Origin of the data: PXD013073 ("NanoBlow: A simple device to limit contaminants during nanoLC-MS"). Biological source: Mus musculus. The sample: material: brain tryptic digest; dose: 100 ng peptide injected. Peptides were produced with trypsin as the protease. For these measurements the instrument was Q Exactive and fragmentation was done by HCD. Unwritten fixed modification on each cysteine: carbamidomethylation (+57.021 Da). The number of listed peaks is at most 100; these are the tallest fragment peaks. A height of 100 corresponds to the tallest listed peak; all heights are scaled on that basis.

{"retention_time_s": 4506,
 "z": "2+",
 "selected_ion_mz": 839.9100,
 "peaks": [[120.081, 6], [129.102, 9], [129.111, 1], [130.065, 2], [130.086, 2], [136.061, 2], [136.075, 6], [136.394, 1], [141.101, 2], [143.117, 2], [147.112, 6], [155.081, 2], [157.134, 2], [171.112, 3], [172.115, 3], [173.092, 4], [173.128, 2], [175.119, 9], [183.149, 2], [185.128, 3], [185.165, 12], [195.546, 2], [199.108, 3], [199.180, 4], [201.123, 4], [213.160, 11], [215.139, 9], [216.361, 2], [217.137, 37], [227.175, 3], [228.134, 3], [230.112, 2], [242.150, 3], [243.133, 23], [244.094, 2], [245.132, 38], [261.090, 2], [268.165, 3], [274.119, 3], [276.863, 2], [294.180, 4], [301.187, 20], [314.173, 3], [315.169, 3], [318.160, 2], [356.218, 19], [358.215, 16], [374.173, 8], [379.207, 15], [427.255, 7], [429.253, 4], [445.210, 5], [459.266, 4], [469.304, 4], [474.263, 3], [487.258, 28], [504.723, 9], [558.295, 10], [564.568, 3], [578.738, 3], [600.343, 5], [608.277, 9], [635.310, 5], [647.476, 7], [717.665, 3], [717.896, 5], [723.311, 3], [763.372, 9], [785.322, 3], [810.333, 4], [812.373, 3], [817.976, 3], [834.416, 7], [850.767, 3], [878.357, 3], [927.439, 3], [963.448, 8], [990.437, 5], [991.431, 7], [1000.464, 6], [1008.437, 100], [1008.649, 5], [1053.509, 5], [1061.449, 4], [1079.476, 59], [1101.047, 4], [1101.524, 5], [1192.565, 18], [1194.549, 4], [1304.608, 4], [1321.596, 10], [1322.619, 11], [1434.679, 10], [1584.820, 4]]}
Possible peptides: {"MILEIAPTSDNDFGR": "near certain"}
PTMs: none
Formula: C72H115N19O25S
Bonds covered: 10 of 14
From protein: Neural cell adhesion molecule 2 (Ncam2, O35136)
Location: 458-472
Measured neutral mass: 1677.805 Da
Labelled peaks: 120.081 [immonium F]; 157.134 [internal IA-CO]; 171.112 [internal PT-CO]; 175.119 [y_1]; 185.128 [internal IA]; 199.108 [internal PT]; 199.180 [internal IL-CO]; 215.139 [internal LE-CO]; 217.137 [a_2]; 227.175 [internal IL]; 243.133 [internal LE]; 245.132 [b_2]; 314.173 [internal EIA]; 356.218 [internal ILE]; 358.215 [b_3]; 379.207 [y_3]; 427.255 [internal LEIA]; 459.266 [a_4]; 469.304 [internal ILEI]; 487.258 [b_4]; 504.723 [y_9++]; 600.343 [b_5]; 608.277 [y_5]; 723.311 [y_6]; 810.333 [y_7]; 990.437 [y_9-H2O]; 1008.437 [y_9]; 1079.476 [y_10]; 1192.565 [y_11]; 1321.596 [y_12]; 1434.679 [y_13]